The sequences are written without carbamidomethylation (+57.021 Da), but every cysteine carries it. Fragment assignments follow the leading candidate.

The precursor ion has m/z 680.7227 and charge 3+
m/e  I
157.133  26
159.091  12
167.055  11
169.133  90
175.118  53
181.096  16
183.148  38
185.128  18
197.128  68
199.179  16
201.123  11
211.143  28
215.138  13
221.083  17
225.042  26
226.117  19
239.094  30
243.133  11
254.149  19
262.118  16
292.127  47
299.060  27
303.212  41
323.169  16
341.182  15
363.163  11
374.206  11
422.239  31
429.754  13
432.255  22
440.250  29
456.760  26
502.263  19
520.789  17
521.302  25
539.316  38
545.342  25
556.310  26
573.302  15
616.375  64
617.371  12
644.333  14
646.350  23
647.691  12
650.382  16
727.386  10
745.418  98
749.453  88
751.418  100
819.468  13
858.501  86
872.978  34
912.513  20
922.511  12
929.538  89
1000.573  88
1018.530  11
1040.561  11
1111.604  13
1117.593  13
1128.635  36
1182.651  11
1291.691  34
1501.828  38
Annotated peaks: 175.118: y1+ +R; 303.212: y2+ +K; 432.255: y3+ +E; 545.342: y4+ +I; 616.375: y5+ +A; 745.418: y6+ +E; 858.501: y7+ +I; 429.754: y7++; 929.538: y8+ +A; 1000.573: y9+ +A; 1128.635: y10+ +Q; 1291.691: y11+ +Y; 646.350: y11++; 1501.828: y13+ +PI; 751.418: y13++; 872.978: y16++ +GSV; 922.511: y17++ +V; 647.691: y18+++ +P; 197.128: b2+ +VP; 440.250: b5+ +VGS; 539.316: b6+ +V; 749.453: b8+ +PI; 912.513: b9+ +Y; 1111.604: b11+ +QA; 1182.651: b12+ +A; 456.760: y8-NH3++; 556.310: y10-NH3++; 422.239: b5-H2O+; 521.302: b6-H2O+; 169.133: a2+; 157.133: int. AI-CO; 183.148: int. PI-CO; 185.128: int. AI; 211.143: int. PI; 215.138: int. IE-CO; 243.133: int. IE; 254.149: int. PVG; 292.127: int. YQ; 341.182: int. PVGS; 363.163: int. YQA; 374.206: int. PIY; 502.263: int. PIYQ; 573.302: int. PIYQA; 644.333: int. PIYQAA
Leading candidate: VPVGSVPIYQAAIEAIEKR (medium) / PVVGSVPIYQAAIEAIEKR (very low)

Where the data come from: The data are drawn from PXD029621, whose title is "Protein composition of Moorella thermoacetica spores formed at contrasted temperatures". Taxonomy: Moorella thermoacetica ATCC 39073. The sample: strain: ATCC 39073; material: spores; treatment: sporulation at 55 °C; medium: meat liver agar; extract: total spore protein extract. The protein sample was treated with trypsin for digestion. The fragmentation method was HCD, and the measurements were made on Exactive Plus.